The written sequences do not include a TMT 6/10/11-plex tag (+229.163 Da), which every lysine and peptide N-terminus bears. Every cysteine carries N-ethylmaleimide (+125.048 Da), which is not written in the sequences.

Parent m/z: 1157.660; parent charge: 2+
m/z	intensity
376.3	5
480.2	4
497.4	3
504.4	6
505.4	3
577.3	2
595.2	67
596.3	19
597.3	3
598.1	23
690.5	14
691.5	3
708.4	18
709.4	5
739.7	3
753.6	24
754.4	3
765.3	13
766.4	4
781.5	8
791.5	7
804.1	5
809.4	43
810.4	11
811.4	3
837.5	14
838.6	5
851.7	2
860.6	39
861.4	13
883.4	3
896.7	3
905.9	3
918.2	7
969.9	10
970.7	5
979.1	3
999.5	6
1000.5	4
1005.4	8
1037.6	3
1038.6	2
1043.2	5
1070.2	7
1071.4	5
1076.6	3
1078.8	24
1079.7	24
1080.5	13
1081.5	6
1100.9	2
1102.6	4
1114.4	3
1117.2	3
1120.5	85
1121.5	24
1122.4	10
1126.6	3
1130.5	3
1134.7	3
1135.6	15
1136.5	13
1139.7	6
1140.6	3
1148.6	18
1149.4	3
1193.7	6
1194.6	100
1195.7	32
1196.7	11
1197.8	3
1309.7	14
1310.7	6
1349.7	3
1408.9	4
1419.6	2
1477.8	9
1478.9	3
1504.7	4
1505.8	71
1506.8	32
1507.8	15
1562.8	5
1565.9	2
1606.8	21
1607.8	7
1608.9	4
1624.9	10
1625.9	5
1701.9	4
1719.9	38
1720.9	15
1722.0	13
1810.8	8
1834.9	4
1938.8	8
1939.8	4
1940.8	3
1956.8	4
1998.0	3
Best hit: SYDLTPVDKFWQK (confidence 99%)
Modified residues: only the fixed ones
Molecular formula: C101[13C]12H171N20[15N]3O28
Calculated mass: 2313.2978 Da
Matched intensity: 70%
Bonds covered: 12 of 12
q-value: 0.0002
Protein: Sec1 family domain-containing protein 1 (Scfd1, Q8BRF7)
Protein positions: 313-325
Protein's organism: Mus musculus
Neutral mass: 2313.305 Da
Stretches of unproven order: none
What each peak is: y1 = 376.3; y2 = 504.4; y3 = 690.5; y4 = 837.5; y5 = 1194.6; y6 = 1309.7; y7 = 1408.9; y8 = 1505.8; y8 2+ = 753.6; y9 = 1606.8; y10 = 1719.9; y10 2+ = 860.6; y11 = 1834.9; y12 = 1998.0; y12 2+ = 999.5; b2 = 480.2; b3 = 595.2; b4 = 708.4; b5 = 809.4; b7 = 1005.4; b8 = 1120.5; b9 = 1477.8; b10 = 1624.9; b11 = 1810.8; b12 2+ = 969.9; y10-H2O = 1701.9; b3-H2O = 577.3; b5-H2O = 791.5; b8-H2O = 1102.6; a5 = 781.5; p-H2O 2+ = 1148.6; y2 13C = 505.4; b3 13C = 596.3; y3 13C = 691.5; b4 13C = 709.4; b5 13C = 810.4; y4 13C = 838.6; b8 13C = 1121.5; y5 13C = 1195.7; y6 13C = 1310.7; b9 13C = 1478.9; y8 13C = 1506.8; b10 13C = 1625.9; y10 13C = 1720.9

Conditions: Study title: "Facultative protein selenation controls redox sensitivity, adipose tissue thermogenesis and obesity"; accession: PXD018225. The sample material stems from Mus musculus. Cleavage enzyme: trypsin. For these measurements the instrument was LTQ Orbitrap Velos and fragmentation was done by CID. Fragment tolerance: 0.5 m/z.